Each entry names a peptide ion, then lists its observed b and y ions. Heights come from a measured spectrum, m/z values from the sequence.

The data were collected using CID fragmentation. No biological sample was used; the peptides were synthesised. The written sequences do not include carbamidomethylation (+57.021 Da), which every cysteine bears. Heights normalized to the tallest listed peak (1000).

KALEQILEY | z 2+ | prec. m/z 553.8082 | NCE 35
* mass=182.081 i=296 label=y1
* mass=200.139 i=4 label=b2
* mass=311.124 i=144 label=y2
* mass=313.223 i=31 label=b3
* mass=342.208 i=11 label=b6++
* mass=398.750 i=48 label=b7++
* mass=424.208 i=137 label=y3
* mass=442.266 i=83 label=b4
* mass=463.271 i=295 label=b8++
* mass=537.292 i=68 label=y4
* mass=570.325 i=63 label=b5
* mass=665.350 i=57 label=y5
* mass=683.409 i=275 label=b6
* mass=794.393 i=32 label=y6
* mass=796.493 i=631 label=b7
* mass=907.477 i=18 label=y7
* mass=925.535 i=1000 label=b8
* mass=978.514 i=1 label=y8

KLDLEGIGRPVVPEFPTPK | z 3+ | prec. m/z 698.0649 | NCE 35
* mass=242.186 i=30 label=b2
* mass=244.166 i=110 label=y2
* mass=295.171 i=9 label=y5++
* mass=300.174 i=4 label=b5++
* mass=345.213 i=11 label=y3
* mass=357.213 i=68 label=b3
* mass=385.226 i=5 label=b7++
* mass=408.219 i=38 label=y7++
* mass=413.737 i=3 label=b8++
* mass=442.266 i=47 label=y4
* mass=470.297 i=60 label=b4
* mass=491.788 i=186 label=b9++
* mass=507.287 i=1 label=y9++
* mass=540.314 i=4 label=b10++
* mass=555.813 i=11 label=y10++
* mass=589.334 i=265 label=y5
* mass=599.340 i=89 label=b5
* mass=633.864 i=30 label=y11++
* mass=639.382 i=199 label=b12++
* mass=656.361 i=24 label=b6
* mass=662.375 i=149 label=y12++
* mass=687.909 i=20 label=b13++
* mass=718.377 i=27 label=y6
* mass=718.917 i=27 label=y13++
* mass=747.427 i=418 label=y14++
* mass=752.430 i=349 label=b14++
* mass=769.445 i=61 label=b7
* mass=811.949 i=277 label=y15++
* mass=815.430 i=188 label=y7
* mass=825.964 i=240 label=b15++
* mass=826.467 i=240 label=b8
* mass=868.491 i=421 label=y16++
* mass=874.491 i=28 label=b16++
* mass=914.498 i=27 label=y8
* mass=925.015 i=365 label=b17++
* mass=926.004 i=1000 label=y17++
* mass=973.541 i=200 label=b18++
* mass=982.546 i=893 label=y18++
* mass=982.568 i=893 label=b9
* mass=1013.567 i=8 label=y9
* mass=1079.621 i=3 label=b10
* mass=1110.619 i=126 label=y10
* mass=1178.689 i=7 label=b11
* mass=1266.720 i=2 label=y11
* mass=1277.758 i=64 label=b12
* mass=1323.742 i=6 label=y12
* mass=1374.810 i=1 label=b13
* mass=1493.848 i=4 label=y14
* mass=1503.853 i=6 label=b14
* mass=1650.921 i=5 label=b15

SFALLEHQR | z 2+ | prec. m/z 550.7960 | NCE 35
* mass=175.119 i=37 label=y1
* mass=235.108 i=314 label=b2
* mass=285.143 i=22 label=y4++
* mass=303.178 i=255 label=y2
* mass=306.145 i=535 label=b3
* mass=341.685 i=73 label=y5++
* mass=398.227 i=267 label=y6++
* mass=399.711 i=5 label=b7++
* mass=419.229 i=251 label=b4
* mass=433.746 i=798 label=y7++
* mass=440.236 i=466 label=y3
* mass=507.280 i=106 label=y8++
* mass=532.313 i=133 label=b5
* mass=569.279 i=875 label=y4
* mass=661.356 i=53 label=b6
* mass=682.363 i=1000 label=y5
* mass=795.447 i=361 label=y6
* mass=798.414 i=213 label=b7
* mass=866.484 i=370 label=y7
* mass=926.473 i=88 label=b8
* mass=1013.553 i=1 label=y8

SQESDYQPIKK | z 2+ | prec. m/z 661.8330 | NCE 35
* mass=216.098 i=230 label=b2
* mass=275.208 i=177 label=y2
* mass=307.205 i=8 label=y5++
* mass=345.140 i=200 label=b3
* mass=388.292 i=53 label=y3
* mass=388.737 i=54 label=y6++
* mass=432.173 i=68 label=b4
* mass=446.250 i=32 label=y7++
* mass=485.345 i=1000 label=y4
* mass=489.766 i=37 label=y8++
* mass=547.199 i=472 label=b5
* mass=554.288 i=299 label=y9++
* mass=588.780 i=71 label=b10++
* mass=613.403 i=210 label=y5
* mass=618.317 i=143 label=y10++
* mass=710.263 i=125 label=b6
* mass=776.466 i=943 label=y6
* mass=838.321 i=344 label=b7
* mass=891.493 i=564 label=y7
* mass=935.374 i=36 label=b8
* mass=978.525 i=659 label=y8
* mass=1048.458 i=176 label=b9
* mass=1107.568 i=674 label=y9
* mass=1176.553 i=177 label=b10